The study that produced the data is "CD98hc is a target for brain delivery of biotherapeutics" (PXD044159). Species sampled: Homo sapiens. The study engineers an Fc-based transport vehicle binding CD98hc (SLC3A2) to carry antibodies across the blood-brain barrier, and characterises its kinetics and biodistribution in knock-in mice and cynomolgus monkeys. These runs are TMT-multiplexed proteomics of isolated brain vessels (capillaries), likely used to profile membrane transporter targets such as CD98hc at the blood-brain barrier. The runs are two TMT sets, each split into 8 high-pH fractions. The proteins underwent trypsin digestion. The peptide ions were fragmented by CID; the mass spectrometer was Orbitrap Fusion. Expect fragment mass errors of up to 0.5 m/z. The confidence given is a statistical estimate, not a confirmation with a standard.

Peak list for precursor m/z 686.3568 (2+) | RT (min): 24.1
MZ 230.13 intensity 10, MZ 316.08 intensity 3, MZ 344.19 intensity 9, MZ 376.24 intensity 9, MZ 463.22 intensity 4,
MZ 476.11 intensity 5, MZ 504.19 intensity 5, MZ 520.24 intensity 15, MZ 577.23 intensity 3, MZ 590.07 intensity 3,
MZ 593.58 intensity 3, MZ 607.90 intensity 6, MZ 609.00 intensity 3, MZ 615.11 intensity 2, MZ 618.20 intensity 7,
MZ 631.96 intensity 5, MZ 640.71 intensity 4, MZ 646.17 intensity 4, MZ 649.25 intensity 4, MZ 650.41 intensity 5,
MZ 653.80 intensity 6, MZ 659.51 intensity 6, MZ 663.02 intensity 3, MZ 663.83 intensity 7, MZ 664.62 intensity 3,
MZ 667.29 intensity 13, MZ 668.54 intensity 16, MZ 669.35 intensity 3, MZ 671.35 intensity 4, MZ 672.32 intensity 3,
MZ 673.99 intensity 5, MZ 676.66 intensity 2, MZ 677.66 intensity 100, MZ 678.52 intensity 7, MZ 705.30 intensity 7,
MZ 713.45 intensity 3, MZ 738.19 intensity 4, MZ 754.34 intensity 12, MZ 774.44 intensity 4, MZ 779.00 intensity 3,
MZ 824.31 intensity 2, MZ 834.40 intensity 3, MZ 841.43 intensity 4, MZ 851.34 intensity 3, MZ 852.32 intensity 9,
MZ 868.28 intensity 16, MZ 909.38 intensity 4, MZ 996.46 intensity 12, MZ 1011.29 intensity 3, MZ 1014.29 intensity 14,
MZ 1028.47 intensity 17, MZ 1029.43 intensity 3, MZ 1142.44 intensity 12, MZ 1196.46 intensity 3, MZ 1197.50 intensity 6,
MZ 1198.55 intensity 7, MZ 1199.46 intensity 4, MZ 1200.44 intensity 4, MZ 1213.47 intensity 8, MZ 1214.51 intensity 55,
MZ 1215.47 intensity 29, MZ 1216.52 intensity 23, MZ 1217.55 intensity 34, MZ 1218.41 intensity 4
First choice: (+229.16)-NC(+57.02)NSFGSK(+229.16)
How sure: 99%
Mods: a TMT 6/10/11-plex tag on the N-terminus, carbamidomethylation on C2 and a TMT 6/10/11-plex tag on K8 | Monoisotopic mass: 1370.7018 Da | Share of listed intensity explained: 44% | Backbone bonds with an ion: 7 of 7 | Organism: Homo sapiens | Order not shown by the fragments: none
Fragment annotation:
- 677.66: prec-H2O(2+)
- 1028.47: y7
- 868.28: y6
- 520.24: y3
- 667.29: y4
- 996.46: b7
- 754.34: y5
- 344.19: b1
- 852.32: b5
- 376.24: y1
- 705.30: b4
- 618.20: b3
- 476.11: a2
- 504.19: b2
- 463.22: y2
- 909.38: b6
- 649.25: y4-H2O
- 851.34: y6-NH3
- 1029.43: y7 isotope
- 316.08: a1
- 834.40: b5-H2O
- 824.31: a5